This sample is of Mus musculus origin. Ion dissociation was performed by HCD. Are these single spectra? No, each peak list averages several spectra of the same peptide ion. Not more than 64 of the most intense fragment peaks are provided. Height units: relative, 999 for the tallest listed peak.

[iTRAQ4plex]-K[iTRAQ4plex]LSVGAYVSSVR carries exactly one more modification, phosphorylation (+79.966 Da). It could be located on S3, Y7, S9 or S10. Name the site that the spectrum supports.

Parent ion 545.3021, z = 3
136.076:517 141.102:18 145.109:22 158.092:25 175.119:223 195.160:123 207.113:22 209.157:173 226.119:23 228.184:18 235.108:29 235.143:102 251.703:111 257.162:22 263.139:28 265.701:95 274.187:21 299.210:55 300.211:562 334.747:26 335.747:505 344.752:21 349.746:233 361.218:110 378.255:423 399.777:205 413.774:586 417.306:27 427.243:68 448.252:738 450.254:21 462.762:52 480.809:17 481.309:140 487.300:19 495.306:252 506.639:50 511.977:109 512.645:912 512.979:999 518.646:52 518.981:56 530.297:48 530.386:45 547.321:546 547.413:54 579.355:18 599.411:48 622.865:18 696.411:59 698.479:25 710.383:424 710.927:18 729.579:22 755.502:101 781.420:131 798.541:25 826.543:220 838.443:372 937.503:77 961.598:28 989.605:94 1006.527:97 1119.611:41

y6 at 710.383, y7 at 781.420 and y8 at 838.443: consistent with S3, not with Y7. Compatible with y4 at 448.252, y5 at 547.321 and y6 at 710.383: S3. Not compatible: S9. The modification must be on S3, not on S10, to fit y4 at 448.252, y5 at 547.321 and y6 at 710.383. S3 carries the modification: [iTRAQ4plex]-K[iTRAQ4plex]LS[Phospho]VGAYVSSVR.

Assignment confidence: confident, 99%
What each peak is:
* 136.08 = Y immonium
* 145.11 = intact tag
* 158.09 = y1-NH3
* 175.12 = y1
* 207.11 = int AY-CO
* 209.16 = b1++
* 235.11 = int AY
* 235.14 = int YV-CO
* 257.16 = y2-NH3
* 263.14 = int YV
* 265.70 = b2++
* 274.19 = y2
* 300.21 = b3-H3PO4++
* 349.75 = b4-H3PO4++
* 361.22 = y3
* 378.26 = b5-H3PO4++
* 413.77 = b6-H3PO4++
* 417.31 = b1
* 427.24 = b5++
* 448.25 = y4
* 462.76 = b6++
* 495.31 = b7-H3PO4++
* 512.65 = p-H3PO4+++
* 512.98 = p-H3PO4+++ isotope
* 530.30 = y5-NH3
* 530.39 = b2
* 547.32 = y5
* 599.41 = b3-H3PO4
* 698.48 = b4-H3PO4
* 710.38 = y6
* 755.50 = b5-H3PO4
* 781.42 = y7
* 826.54 = b6-H3PO4
* 838.44 = y8
* 937.50 = y9
* 989.61 = b7-H3PO4
* 1006.53 = y10-H3PO4
* 1119.61 = y11-H3PO4